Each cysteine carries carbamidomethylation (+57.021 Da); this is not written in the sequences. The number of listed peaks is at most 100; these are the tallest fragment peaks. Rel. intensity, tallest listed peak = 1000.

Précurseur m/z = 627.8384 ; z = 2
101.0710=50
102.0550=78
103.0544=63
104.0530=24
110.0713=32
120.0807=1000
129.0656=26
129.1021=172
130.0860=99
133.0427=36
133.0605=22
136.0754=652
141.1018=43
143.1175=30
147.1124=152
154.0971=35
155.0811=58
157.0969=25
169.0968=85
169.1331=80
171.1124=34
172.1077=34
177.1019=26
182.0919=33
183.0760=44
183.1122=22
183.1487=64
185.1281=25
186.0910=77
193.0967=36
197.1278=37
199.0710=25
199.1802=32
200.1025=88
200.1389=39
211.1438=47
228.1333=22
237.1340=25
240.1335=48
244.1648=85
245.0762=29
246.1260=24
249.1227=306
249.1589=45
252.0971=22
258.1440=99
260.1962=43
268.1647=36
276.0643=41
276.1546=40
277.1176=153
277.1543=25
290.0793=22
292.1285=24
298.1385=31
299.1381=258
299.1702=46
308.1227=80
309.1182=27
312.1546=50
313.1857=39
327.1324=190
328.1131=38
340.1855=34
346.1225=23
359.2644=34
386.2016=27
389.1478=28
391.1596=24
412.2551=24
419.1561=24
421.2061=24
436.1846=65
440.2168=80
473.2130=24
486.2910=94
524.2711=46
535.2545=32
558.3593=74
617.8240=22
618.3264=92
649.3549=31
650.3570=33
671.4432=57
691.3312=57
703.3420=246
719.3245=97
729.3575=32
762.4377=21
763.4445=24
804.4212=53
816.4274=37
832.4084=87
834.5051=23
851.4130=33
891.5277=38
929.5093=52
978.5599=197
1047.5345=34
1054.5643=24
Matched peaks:
m/z 147.1124: y1
m/z 260.1962: y2
m/z 359.2644: y3
m/z 558.3593: y5
m/z 671.4432: y6
m/z 834.5051: y7
m/z 891.5277: y8
m/z 978.5599: y9
m/z 277.1176: b2
m/z 129.1021: y1-H2O
m/z 130.0860: y1-NH3
m/z 249.1227: a2
m/z 299.1702: internal AQV
m/z 308.1227: internal SGY
m/z 313.1857: internal IAQ
m/z 412.2551: internal IAQV
m/z 421.2061: internal SGYI
m/z 101.0710: imm(Q)
m/z 102.0550: imm(E)
m/z 120.0807: imm(F)
m/z 136.0754: imm(Y)
Proposed peptides:
* FESGYIAQVIK	secure
Mods: none | Elemental formula: C59H91N13O17 | Theoretical neutral mass: 1253.6656 Da | Bond coverage: 8 of 10 | Organism: Brugia malayi | Precursor neutral mass: 1253.662 Da | Order not fixed by the main ion series: F1-E2, A7-Q8

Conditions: Taxonomy: Brugia malayi. Sample conditions: material: microfilariae; time: microfilariae; treatment: PNGase F deglycosylation in 18O water; extract: total tryptic peptides (no enrichment). Proteolysis was carried out with trypsin. Data were collected with HCD fragmentation on Q Exactive.